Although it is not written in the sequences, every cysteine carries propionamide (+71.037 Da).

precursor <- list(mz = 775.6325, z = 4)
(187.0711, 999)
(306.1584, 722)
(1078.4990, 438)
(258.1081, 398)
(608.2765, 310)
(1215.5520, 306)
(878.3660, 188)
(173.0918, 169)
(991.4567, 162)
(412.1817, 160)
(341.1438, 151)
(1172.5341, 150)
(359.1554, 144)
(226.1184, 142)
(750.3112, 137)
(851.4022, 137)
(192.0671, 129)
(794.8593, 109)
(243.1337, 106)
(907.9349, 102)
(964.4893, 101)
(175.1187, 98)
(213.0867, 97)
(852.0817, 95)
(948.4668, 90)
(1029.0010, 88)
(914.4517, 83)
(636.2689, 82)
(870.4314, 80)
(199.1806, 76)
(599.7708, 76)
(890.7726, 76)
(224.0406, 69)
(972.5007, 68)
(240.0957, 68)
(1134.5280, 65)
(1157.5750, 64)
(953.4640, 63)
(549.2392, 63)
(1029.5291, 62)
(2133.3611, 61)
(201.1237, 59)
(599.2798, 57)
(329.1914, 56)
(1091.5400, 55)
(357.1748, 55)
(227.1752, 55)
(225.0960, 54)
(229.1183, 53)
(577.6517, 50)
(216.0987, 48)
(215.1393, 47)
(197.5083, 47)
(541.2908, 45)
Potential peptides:
1) DAATAVEQEKEILLEMIHSIQNSQDMR (almost certain)
PTMs: none | Theoretical neutral mass: 3098.5012 Da | Precursor error: -0.1 ppm | Share of listed intensity explained: 83% | Bonds covered: 19 of 26 | Protein: BAG family molecular chaperone regulator 2 (Bag2, Q91YN9) | Protein positions: 44-70 | Protein's organism: Mus musculus | Measured neutral mass: 3098.501 Da | Order not fixed by the main ion series: D1-A2, V6-Q8, E9-K10, E15-I17, Q24-D25
Annotation:
internal AT	173.0918
y1	175.1187
b2	187.0711
internal IL-CO	199.1806
internal SI	201.1237
internal EI-CO	215.1393
internal SQ	216.0987
internal HS	225.0960
internal IL	227.1752
internal VE	229.1183
b3-H2O	240.0957
internal EI	243.1337
b3	258.1081
y2	306.1584
b4-H2O	341.1438
internal VEQ	357.1748
b4	359.1554
b5-H2O	412.1817
y4	549.2392
y10-H2O++	599.2798
y10-NH3++	599.7708
y10++	608.2765
y5	636.2689
y6	750.3112
y13++	794.8593
y14++	851.4022
y7	878.3660
y22+++	890.7726
y15++	907.9349
y23+++	914.4517
y16++	964.4893
y8	991.4567
y17++	1029.0010
y9	1078.4990
y19++	1157.5750
b11	1172.5341
y10	1215.5520

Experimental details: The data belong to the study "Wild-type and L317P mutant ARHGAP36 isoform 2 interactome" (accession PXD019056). The sample originates from Mus musculus. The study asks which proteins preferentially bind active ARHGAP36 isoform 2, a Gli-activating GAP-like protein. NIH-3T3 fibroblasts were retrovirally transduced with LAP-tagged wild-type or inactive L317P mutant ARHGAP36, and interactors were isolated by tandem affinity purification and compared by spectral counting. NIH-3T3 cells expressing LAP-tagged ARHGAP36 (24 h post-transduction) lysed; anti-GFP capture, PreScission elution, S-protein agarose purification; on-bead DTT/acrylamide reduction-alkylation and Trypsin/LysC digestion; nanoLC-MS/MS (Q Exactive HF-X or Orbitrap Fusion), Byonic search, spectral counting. The sample: strain: NIH-3T3; material: fibroblast cells; treatment: retroviral transduction of ARHGAP36-LAP; time: 24 hours after transduction; medium: DMEM with 10% calf serum; extract: LAP tandem affinity purification (anti-GFP and S-protein beads), on-bead digest. Proteins were cut into peptides with trypsin.